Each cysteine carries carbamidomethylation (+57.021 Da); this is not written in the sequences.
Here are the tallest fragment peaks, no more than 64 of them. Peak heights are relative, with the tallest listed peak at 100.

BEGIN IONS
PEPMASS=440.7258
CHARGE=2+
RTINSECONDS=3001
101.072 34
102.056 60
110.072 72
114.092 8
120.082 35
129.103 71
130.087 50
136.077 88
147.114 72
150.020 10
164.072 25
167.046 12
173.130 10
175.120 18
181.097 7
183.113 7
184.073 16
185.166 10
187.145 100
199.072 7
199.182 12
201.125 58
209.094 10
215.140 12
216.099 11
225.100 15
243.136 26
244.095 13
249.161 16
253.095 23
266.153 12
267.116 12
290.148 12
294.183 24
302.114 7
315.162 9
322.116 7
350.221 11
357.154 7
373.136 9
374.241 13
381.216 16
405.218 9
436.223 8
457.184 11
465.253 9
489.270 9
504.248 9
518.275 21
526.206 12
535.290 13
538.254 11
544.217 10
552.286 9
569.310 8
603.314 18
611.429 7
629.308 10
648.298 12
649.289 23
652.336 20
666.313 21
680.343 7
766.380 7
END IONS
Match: TLQDEFK
Conf.: strong
PTMs: none
Elemental formula: C39H61N9O14
Mass error: +3.7 ppm
Explained intensity: 41%
Bonds covered: 4 of 6
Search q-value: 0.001
Measured neutral mass: 879.437 Da
Residues the ladder does not order: T1-L2, D4-E5
Fragment matches:
| m/z | ion |
|---|---|
| 187.145 | a2 |
| 147.114 | y1 |
| 129.103 | y1-H2O |
| 102.056 | immonium E |
| 130.087 | y1-NH3 |
| 120.082 | immonium F |
| 101.072 | immonium Q |
| 294.183 | y2 |
| 649.289 | y5-NH3 |
| 666.313 | y5 |
| 648.298 | y5-H2O |
| 215.140 | b2 |
| 538.254 | y4 |
| 373.136 | int. QDE |
| 405.218 | y3-H2O |

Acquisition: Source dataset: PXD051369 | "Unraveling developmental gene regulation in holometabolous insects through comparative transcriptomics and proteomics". The sample was sourced from Bombyx mori. The sample: material: whole animal; time: egg, freshly laid (white); stage: egg. The peptides come from proteins digested with trypsin. Acquired on Orbitrap Exploris 480 with HCD.